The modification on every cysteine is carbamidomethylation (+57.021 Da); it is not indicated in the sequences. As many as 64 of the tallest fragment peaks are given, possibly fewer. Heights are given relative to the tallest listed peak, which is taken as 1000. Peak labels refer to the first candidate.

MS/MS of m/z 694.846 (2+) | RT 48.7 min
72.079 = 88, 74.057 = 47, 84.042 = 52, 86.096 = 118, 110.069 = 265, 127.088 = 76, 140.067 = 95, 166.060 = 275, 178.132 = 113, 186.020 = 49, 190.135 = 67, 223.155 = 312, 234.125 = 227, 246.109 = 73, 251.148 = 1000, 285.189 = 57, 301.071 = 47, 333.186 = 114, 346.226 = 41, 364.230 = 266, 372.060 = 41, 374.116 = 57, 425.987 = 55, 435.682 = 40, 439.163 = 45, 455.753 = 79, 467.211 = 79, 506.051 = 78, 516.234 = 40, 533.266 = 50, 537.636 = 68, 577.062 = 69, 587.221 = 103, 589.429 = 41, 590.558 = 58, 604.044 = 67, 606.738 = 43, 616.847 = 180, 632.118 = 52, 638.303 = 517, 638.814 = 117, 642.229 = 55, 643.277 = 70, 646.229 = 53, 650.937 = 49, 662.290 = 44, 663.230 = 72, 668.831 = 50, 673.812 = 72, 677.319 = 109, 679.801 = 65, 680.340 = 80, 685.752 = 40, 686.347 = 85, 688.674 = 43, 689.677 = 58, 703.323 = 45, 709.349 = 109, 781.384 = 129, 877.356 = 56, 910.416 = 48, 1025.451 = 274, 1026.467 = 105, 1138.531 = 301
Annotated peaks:
333.186  y3 +GTR
533.266  y5 +AE
680.340  y6 +F
781.384  y7 +T
910.416  y8 +E
1025.451  y9 +D
1138.531  y10 +L
638.303  y11^2 +H
251.148  b2 +LH
364.230  b3 +L
709.349  b6 +DET
516.234  y5-NH3
346.226  b3-H2O
223.155  a2
86.096  imm(L/I)
110.069  imm(H)
Peptide: LHLDETFAEGTR, probability 99%
Modified residues: none
Elemental formula: C60H93N17O21
Calculated mass: 1387.6732 Da
Share of listed intensity explained: 50%
Measured neutral mass: 1387.677 Da

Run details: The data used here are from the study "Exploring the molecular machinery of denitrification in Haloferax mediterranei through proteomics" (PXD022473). The sample under study is from Haloferax mediterranei ATCC 33500. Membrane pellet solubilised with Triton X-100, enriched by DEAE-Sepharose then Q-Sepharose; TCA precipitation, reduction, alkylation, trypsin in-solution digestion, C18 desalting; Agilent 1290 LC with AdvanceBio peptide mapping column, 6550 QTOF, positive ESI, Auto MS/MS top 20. Experimental condition: strain: R-4 (ATCC 33500); material: membrane fraction (detergent micelles); genotype: wild type; treatment: anaerobic with 50 mM nitrate (denitrifying); time: 6 days anaerobic incubation; medium: 20% salt water with 0.5% yeast extract; extract: Triton X-100 solubilised membrane proteins; method: reversed-phase peptide LC, positive ESI QTOF, Auto MS/MS. The peptides come from proteins digested with trypsin. The method of fragmentation was CID.